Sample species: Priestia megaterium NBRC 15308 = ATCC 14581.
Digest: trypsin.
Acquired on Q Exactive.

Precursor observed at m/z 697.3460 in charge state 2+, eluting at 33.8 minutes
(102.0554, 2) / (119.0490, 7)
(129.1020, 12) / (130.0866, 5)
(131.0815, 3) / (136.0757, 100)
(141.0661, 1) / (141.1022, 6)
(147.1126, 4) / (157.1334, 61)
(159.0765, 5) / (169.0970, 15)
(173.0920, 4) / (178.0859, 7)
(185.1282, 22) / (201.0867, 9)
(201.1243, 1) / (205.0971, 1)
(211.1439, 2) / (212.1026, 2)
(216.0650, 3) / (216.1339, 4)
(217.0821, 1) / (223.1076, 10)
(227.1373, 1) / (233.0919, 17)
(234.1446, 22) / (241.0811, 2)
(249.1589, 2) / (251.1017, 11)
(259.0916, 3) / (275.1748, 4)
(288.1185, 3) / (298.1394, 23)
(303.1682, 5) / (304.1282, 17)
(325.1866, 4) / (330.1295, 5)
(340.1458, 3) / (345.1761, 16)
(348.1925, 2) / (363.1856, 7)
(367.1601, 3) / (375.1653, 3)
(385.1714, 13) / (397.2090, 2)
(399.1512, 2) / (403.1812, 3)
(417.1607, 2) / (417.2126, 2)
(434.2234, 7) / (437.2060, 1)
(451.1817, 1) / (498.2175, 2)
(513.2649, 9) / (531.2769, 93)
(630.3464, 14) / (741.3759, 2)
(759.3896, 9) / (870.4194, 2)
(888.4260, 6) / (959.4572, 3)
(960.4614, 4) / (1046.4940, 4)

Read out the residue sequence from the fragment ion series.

From precursor m/z 697.3460 and charge 2+, the neutral mass comes to 1392.677 Da.

For the y series, read from the C-terminus and start from water plus a proton (19.018):
y1 147.1126: +128.0948 = K
y2 234.1446: +87.0320 = S
y3 363.1856: +129.0410 = E
y4 434.2234: +71.0378 = A
y5 531.2769: +97.0535 = P
y6 630.3464: +99.0695 = V
y7 759.3896: +129.0432 = E
y8 888.4260: +129.0364 = E
y9 959.4572: +71.0312 = A
y10 1046.4940: +87.0368 = S
Remaining mass between the last y ion and MH+: 347.19 = an unread stretch

b ions, from the N-terminus, starting at a proton (1.007):
b2 185.1282: +184.1209 = maybe A + L/I; order not shown
b3 348.1925: +163.0643 = Y
b 960.4614: +612.2689 = an unread stretch

The steps fix [gap 184.1209]YSAEEVPAESK, where a mass stands for residues that they leave open.

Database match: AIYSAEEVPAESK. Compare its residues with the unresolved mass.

Gap 184.1209 -> AI (184.121)
The whole peptide comes to 1392.677 Da, against 1392.677 measured.

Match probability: 99%
Ions assigned:
m/z 147.1126: y1
m/z 234.1446: y2
m/z 363.1856: y3
m/z 434.2234: y4
m/z 531.2769: y5
m/z 630.3464: y6
m/z 759.3896: y7
m/z 888.4260: y8
m/z 959.4572: y9
m/z 1046.4940: y10
m/z 185.1282: b2
m/z 348.1925: b3
m/z 960.4614: b9
m/z 129.1020: y1-H2O
m/z 130.0866: y1-NH3
m/z 216.1339: y2-H2O
m/z 345.1761: y3-H2O
m/z 513.2649: y5-H2O
m/z 741.3759: y7-H2O
m/z 870.4194: y8-H2O
m/z 417.2126: b4-H2O
m/z 157.1334: a2
m/z 131.0815: int. SA-CO
m/z 141.0661: int. SA-H2O
m/z 141.1022: int. PA-CO
m/z 159.0765: int. SA
m/z 169.0970: int. PA
m/z 173.0920: int. AE-CO
m/z 201.0867: int. AE
m/z 217.0821: int. ES
m/z 223.1076: int. YS-CO
m/z 233.0919: int. YS-H2O
m/z 241.0811: int. EE-H2O
m/z 251.1017: int. YS
m/z 259.0916: int. EE
m/z 288.1185: int. SAE
m/z 298.1394: int. PAE
m/z 330.1295: int. AEE
m/z 385.1714: int. PAES
m/z 397.2090: int. EVPA
m/z 417.1607: int. SAEE
m/z 451.1817: int. YSAE
m/z 102.0554: Imm-E
m/z 136.0757: Imm-Y